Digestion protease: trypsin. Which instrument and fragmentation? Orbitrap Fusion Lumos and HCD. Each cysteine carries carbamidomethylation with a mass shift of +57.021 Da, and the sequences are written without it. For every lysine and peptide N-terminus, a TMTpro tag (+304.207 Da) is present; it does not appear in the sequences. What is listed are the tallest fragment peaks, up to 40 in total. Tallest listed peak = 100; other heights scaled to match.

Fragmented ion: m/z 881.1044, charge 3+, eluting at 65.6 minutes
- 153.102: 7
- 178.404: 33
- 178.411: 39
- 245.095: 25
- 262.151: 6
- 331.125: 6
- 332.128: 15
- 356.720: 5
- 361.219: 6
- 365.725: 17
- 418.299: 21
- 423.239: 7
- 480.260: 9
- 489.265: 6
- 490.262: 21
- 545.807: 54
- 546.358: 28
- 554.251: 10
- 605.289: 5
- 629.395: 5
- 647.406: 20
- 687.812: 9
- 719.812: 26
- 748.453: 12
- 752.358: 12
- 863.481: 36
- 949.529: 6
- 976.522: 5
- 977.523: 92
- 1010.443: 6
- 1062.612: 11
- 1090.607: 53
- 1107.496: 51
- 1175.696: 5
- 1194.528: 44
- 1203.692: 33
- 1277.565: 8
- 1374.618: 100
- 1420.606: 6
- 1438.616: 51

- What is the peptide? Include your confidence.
  #1 LQTTDNLLPM[+15.9949]SPEEFDEVSR, 0.99

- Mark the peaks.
  - y12-CH4SO, 1374.618
- b6, 977.523
- b7, 1090.607
- y9, 1107.496
- y12, 1438.616
- y10, 1194.528
- b5, 863.481
- b8, 1203.692
- b2, 546.358
- y12++, 719.812
- internal PM[+15.9949], 245.095
- y4, 490.262
- b1, 418.299
- b3, 647.406
- internal PM[+15.9949]S, 332.128
- y6, 752.358
- b4, 748.453
- a7, 1062.612
- y9++, 554.251
- y12-CH4SO++, 687.812
- y11-CH4SO, 1277.565
- a6, 949.529
- y8, 1010.443
- internal TDN, 331.125
- y12-H2O, 1420.606
- y3, 361.219
- y2, 262.151
- b3-H2O, 629.395
- y5, 605.289
- a8, 1175.696

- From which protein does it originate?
  Signal transducer and activator of transcription 1-alpha/beta (STAT1, P42224), residues 717 to 736.

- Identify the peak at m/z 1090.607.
  The m/z 1090.607 peak is b7, meaning the first 7 residues (LQTTDNL), charge 1+.

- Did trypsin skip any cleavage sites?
  Zero.